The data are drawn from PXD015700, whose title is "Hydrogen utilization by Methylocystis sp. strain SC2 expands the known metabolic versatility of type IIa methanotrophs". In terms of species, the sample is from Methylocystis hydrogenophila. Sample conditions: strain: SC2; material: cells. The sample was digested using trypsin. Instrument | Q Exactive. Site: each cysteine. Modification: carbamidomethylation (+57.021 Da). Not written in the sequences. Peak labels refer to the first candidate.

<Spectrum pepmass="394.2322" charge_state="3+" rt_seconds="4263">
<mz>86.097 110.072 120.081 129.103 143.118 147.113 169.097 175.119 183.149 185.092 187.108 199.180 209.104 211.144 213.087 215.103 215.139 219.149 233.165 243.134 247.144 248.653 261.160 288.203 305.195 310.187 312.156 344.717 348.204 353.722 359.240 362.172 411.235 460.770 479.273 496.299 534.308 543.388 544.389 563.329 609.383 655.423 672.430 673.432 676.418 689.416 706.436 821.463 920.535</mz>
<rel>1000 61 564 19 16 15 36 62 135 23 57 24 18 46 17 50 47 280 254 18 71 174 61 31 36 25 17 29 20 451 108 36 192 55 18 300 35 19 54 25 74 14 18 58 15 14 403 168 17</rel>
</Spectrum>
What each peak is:
- 86.097: imm L/I
- 110.072: imm H
- 120.081: imm F
- 175.119: y1
- 183.149: int. PI-28
- 185.092: int. DP-28
- 187.108: int. VD-28
- 209.104: int. HA
- 211.144: int. PI
- 213.087: int. DP
- 215.103: int. VD
- 219.149: int. FV-28
- 233.165: a2
- 247.144: int. FV
- 248.653: y4^2
- 261.160: b2
- 288.203: y2
- 305.195: y5^2
- 312.156: int. VDP
- 348.204: int. PIH
- 353.722: y6^2
- 359.240: y3
- 362.172: int. FVD
- 411.235: y7^2
- 460.770: y8^2
- 479.273: y4-17
- 496.299: y4
- 534.308: y9^2
- 609.383: y5
- 706.436: y6
- 821.463: y7
- 920.535: y8
Peptide call: IFVDPIHALR (0.99)
PTMs: none
Calculated mass: 1179.6764 Da
Matched intensity: 92%
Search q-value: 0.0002
Observed mass: 1179.675 Da
Order not shown by the fragments: none